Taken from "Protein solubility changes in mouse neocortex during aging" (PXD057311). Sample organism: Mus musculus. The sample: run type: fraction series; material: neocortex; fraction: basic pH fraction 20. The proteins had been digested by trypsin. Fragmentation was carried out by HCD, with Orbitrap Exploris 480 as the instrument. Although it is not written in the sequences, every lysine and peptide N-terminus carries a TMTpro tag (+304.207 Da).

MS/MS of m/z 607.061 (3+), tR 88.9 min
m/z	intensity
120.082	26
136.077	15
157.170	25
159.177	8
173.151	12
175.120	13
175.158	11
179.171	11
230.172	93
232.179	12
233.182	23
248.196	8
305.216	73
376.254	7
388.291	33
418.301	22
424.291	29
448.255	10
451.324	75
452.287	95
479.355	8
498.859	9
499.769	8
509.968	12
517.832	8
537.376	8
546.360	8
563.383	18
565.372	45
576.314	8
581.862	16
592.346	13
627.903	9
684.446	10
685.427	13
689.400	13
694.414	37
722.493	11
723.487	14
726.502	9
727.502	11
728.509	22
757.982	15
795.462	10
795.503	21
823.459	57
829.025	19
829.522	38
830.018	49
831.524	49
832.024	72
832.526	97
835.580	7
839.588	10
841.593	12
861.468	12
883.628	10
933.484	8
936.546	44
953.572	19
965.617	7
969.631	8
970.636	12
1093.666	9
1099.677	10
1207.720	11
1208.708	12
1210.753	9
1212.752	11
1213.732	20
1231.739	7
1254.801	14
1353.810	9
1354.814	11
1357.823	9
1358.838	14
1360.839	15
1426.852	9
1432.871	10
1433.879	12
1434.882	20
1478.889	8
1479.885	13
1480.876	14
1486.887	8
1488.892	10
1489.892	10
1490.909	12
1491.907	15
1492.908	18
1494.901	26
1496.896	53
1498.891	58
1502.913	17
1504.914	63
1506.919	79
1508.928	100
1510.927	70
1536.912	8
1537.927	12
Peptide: FIEELKK
Certainty: 50%
Not ruled out: FLEELKK (confidence 50%)
The sequence fits with Ile and with Leu.
Observed mass: 1818.161 Da
Peak annotations for the leading candidate:
120.082,immonium F
305.216,cleaved tag
424.291,a1
451.324,y1
452.287,b1
498.859,y3²⁺
537.376,a2
563.383,y4²⁺
565.372,b2
627.903,y5²⁺
684.446,y6²⁺
694.414,b3
795.462,a4
823.459,b4
883.628,y2
936.546,b5
1254.801,y5